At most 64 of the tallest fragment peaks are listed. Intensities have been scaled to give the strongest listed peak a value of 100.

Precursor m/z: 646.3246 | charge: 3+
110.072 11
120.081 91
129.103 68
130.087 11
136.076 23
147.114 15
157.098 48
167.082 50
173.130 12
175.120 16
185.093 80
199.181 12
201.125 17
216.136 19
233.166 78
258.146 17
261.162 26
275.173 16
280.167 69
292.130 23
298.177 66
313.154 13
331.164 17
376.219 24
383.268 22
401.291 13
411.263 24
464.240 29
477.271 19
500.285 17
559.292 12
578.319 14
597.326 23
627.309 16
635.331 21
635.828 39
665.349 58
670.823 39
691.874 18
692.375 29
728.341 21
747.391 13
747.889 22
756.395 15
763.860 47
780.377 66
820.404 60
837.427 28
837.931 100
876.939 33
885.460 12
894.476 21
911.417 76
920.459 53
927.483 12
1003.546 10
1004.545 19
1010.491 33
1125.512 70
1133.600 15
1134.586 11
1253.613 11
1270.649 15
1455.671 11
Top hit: PSLLADSKDVMDSTTTQK [99%]
Mods: none; Error: +3.1 ppm; Protein's organism: Homo sapiens; Observed mass: 1935.952 Da
Annotated peaks: b2 = 185.09 | y8 = 911.42 | y10 = 1125.51 | b3-H2O = 280.17 | y1-H2O = 129.10 | y7 = 780.38 | b3 = 298.18 | y15^2 = 820.40 | y6 = 665.35 | y17^2 = 920.46 | b2-H2O = 167.08 | a2 = 157.10 | y14^2 = 763.86 | y12^2 = 670.82 | y16^2 = 876.94 | y9 = 1010.49 | b9^2 = 464.24 | b4 = 411.26 | y3 = 376.22 | b6 = 597.33 | a4 = 383.27 | y13^2 = 728.34 | y4 = 477.27 | SK internal = 216.14 | SL internal = 201.13 | y2-NH3 = 258.15 | DSK internal = 331.16 | y2 = 275.17 | y11^2 = 627.31 | y1 = 147.11 | y5 = 578.32 | DSK-H2O internal = 313.15 | b9 = 927.48 | SL-CO internal = 173.13 | y1-NH3 = 130.09 | y13 = 1455.67 | y11 = 1253.61

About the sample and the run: Source organism: Homo sapiens. The digestion used trypsin. Fragmentation = HCD.